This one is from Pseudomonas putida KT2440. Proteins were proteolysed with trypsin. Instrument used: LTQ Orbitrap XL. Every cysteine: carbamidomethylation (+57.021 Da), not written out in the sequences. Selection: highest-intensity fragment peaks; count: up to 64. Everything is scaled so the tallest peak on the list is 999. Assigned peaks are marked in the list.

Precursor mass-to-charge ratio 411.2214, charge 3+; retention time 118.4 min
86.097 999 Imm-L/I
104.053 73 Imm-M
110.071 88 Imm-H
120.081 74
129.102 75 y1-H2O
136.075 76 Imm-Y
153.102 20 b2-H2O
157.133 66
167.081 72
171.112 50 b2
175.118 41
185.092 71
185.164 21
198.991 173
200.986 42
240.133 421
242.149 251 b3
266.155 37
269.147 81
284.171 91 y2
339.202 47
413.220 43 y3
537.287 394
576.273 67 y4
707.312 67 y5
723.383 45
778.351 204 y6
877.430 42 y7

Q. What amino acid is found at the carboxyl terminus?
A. Lysine [K].

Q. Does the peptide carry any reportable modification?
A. Negative.

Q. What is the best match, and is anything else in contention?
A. LGALVAMYEHK 99%

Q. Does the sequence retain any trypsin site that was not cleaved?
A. No missed sites.

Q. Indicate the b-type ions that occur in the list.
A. b2 and b3.

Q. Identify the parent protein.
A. Glucose-6-phosphate isomerase 1 (pgi1, Q88LW9), residues 486 to 496 (not unique: other genes encoding it, 1).

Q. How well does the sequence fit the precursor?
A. Error in ppm: -0.6 (calculated m/z 411.2216).